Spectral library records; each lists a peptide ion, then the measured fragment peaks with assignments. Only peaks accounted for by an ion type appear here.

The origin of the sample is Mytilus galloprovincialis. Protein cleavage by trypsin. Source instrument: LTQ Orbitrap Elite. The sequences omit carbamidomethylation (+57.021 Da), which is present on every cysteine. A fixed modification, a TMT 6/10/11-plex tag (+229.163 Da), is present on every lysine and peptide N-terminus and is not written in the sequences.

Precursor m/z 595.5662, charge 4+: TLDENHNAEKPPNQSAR
110.0711 8467 "imm. H" / 175.1195 1382 "y1" / 230.1699 5259 "intact tag" / 331.2189 1556 "b1" / 444.3033 1147 "b2" / 559.3303 6631 "b3" / 672.3436 1921 "y6" / 688.3693 4250 "b4" /
752.3699 1246 "y7-NH3" / 769.3951 9302 "y7" / 774.4185 1411 "a5" / 784.4025 1111 "b5-H2O" / 802.4130 10000 "b5"
P(correct): 99%

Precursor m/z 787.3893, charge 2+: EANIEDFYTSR
120.0804 2314 "imm. F" / 136.0755 3782 "imm. Y" / 230.1698 4946 "intact tag" / 331.2180 3110 "a1" / 359.2122 2585 "b1" / 363.1992 1636 "y3" / 430.2497 2148 "b2" / 526.2603 1350 "y4" /
544.2910 3523 "b3" / 655.3173 1517 "y5-H2O" / 673.3309 7378 "y5" / 901.4473 10000 "b6" / 1215.5581 2642 "y10"
P(correct): 99%

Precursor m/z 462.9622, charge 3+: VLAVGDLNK
230.1709 4395 "intact tag" / 301.2455 679 "a1" / 329.2390 2321 "b1" / 376.2762 3008 "y1" / 414.3302 537 "a2" / 442.3232 4463 "b2" / 473.2946 1238 "y2-NH3" / 485.3668 789 "a3" /
490.3192 7163 "y2" / 513.3606 10000 "b3" / 603.4032 1126 "y3" / 612.4309 1599 "b4" / 669.4538 1311 "b5" / 775.4543 748 "y5" / 784.4794 6450 "b6"
P(correct): 99%